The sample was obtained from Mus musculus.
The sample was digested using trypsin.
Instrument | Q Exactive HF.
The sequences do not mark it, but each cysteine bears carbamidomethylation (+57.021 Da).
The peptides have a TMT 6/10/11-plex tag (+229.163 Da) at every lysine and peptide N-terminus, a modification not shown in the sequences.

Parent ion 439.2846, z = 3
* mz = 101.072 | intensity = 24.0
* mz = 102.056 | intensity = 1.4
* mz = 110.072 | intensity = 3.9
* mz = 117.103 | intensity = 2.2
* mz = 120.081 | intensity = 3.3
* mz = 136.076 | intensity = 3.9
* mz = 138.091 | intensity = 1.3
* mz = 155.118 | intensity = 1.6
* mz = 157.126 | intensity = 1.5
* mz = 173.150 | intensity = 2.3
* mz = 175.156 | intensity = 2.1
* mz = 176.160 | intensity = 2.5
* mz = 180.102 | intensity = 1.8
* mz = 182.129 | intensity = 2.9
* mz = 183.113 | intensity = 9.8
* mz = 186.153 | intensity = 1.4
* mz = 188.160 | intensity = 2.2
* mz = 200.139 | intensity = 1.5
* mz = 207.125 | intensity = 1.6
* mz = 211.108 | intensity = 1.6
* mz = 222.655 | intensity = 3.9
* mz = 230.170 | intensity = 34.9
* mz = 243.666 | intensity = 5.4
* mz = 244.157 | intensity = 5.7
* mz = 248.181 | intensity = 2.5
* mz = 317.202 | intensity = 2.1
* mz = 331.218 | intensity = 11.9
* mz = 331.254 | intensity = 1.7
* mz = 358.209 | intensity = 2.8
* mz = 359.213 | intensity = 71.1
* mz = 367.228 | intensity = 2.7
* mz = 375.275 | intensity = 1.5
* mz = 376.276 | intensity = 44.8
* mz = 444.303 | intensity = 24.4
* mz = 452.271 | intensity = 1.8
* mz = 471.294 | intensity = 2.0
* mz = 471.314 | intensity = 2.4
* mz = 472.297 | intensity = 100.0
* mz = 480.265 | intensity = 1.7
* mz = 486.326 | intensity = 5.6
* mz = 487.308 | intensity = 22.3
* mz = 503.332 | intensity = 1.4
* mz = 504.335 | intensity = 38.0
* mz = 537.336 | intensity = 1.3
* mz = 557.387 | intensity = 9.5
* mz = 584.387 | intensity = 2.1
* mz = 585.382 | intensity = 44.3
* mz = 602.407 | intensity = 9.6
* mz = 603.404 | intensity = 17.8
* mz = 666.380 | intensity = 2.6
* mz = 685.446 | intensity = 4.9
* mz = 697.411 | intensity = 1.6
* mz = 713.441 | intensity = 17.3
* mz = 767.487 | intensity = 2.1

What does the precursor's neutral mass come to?
Taking the proton mass 1.00728 off the m/z and then multiplying by 3 gives 1314.832 Da.

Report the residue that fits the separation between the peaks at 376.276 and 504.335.
The residue mass of glutamine (Q) is 128.059, which matches the gap of 128.059.

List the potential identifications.
EIIQVQK
Est. probability: 99%

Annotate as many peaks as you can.
101.072 -> Imm-Q; 102.056 -> Imm-E; 230.170 -> intact tag; 244.157 -> y(2)-NH3++; 331.218 -> a(1); 359.213 -> b(1); 376.276 -> y(1); 444.303 -> a(2); 472.297 -> b(2); 486.326 -> y(2)-H2O; 487.308 -> y(2)-NH3; 504.335 -> y(2); 557.387 -> a(3); 585.382 -> b(3); 603.404 -> y(3); 685.446 -> a(4); 713.441 -> b(4)